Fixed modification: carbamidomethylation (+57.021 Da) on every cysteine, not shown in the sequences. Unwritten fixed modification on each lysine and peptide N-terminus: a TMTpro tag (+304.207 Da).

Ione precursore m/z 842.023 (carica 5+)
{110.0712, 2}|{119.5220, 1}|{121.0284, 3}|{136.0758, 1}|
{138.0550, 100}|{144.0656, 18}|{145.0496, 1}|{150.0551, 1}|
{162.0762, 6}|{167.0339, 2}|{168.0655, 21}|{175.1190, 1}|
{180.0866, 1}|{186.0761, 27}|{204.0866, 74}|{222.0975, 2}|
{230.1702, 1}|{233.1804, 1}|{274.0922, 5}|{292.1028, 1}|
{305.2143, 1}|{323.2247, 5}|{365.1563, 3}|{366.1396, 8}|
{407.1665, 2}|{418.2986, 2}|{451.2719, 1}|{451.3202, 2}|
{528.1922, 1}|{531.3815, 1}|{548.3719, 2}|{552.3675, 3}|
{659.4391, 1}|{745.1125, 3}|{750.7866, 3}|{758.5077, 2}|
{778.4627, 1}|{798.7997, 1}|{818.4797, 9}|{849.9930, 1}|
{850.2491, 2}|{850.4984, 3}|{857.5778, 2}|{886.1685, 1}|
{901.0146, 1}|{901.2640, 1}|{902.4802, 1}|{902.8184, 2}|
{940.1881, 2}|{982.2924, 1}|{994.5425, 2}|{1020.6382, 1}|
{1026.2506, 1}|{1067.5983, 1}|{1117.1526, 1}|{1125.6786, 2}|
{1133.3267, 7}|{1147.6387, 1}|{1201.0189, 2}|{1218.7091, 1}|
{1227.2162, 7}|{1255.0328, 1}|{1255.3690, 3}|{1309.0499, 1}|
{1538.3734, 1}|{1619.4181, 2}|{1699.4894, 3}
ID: LLQVVYLHSNNITK with an N-glycan of about 1956 Da, composition not settled (prob. 90%)
Measured neutral mass: 4205.079 Da
Assigned peaks:
451.3202,y1 +K
552.3675,y2 +T
418.2986,b1 +L
531.3815,b2 +L
659.4391,b3 +Q
758.5077,b4 +V
857.5778,b5 +V
1020.6382,b6 +Y
849.9930,b12^2
138.0550,ox HexNAc fragment
144.0656,ox HexNAc fragment
168.0655,ox HexNAc-2H2O
186.0761,ox HexNAc-H2O
204.0866,ox HexNAc
366.1396,ox HexHexNAc
528.1922,ox Hex2HexNAc
750.7866,Y0^3
818.4797,Y1^3
886.1685,Y2^3
940.1881,Y3^3
1125.6786,Y0^2
1227.2162,Y1^2
110.0712,Imm-H
136.0758,Imm-Y
305.2143,intact tag

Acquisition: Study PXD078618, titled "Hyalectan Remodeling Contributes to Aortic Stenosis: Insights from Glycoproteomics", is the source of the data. The origin of the sample is Homo sapiens. Guanidine HCl extracts of valve leaflets; reduction, alkylation, trypsin/LysC digestion, C18 cleanup, TMTpro 16plex labelling, HILIC-Z glycopeptide enrichment into 16 fractions; nanoLC C18 on Orbitrap Ascend with HCD-alt-EThcD. Experimental condition: material: aortic valve leaflet; extract: guanidine HCl extract, glycopeptide enriched (HILIC-Z); multiplexed groups: control valve, noncalcified and calcified regions of diseased valve, pooled reference. Peptides were generated by digestion with trypsin. Note that the data were acquired on Orbitrap Ascend with HCD fragmentation.